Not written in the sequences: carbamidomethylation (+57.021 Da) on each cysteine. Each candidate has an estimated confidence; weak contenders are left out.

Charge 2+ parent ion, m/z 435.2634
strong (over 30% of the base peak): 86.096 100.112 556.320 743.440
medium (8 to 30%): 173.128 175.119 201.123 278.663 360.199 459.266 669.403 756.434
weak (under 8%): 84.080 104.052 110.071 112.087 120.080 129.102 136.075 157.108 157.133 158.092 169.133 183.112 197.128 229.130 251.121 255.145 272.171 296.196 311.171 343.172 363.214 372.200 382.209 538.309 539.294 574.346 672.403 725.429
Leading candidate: LSIPVNAR
Confidence: 75%
Other contenders: ISIPVNAR [20%]
Matched peaks, taking the likeliest candidate: 556.32 y5, 86.10 immonium L/I, 278.66 y5^2, 175.12 y1, 201.12 b2, 756.43 y7, 459.27 y4, 669.40 y6, 360.20 y3, 173.13 a2, 539.29 y5-17, 197.13 internal PV, 169.13 internal PV-28, 183.11 b2-18, 112.09 immonium R-17, 311.17 internal PVN, 343.17 y3-17, 296.20 b3-18, 382.21 internal PVNA, 158.09 y1-17, 157.11 y1-18, 229.13 y2-17

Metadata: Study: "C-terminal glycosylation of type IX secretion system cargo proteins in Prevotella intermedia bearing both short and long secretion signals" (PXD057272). Sample organism: Prevotella intermedia ATCC 25611 = DSM 20706. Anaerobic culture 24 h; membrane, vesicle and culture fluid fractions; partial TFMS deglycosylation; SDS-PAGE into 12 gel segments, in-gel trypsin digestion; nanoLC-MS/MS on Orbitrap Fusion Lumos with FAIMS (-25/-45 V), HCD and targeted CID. Sample details: strain: ATCC 25611; medium: brain-heart infusion and tryptic soy broth with hemin, vitamin K and cysteine; time: 24 h growth. Digested with trypsin. The instrument in this experiment was Orbitrap Fusion Lumos.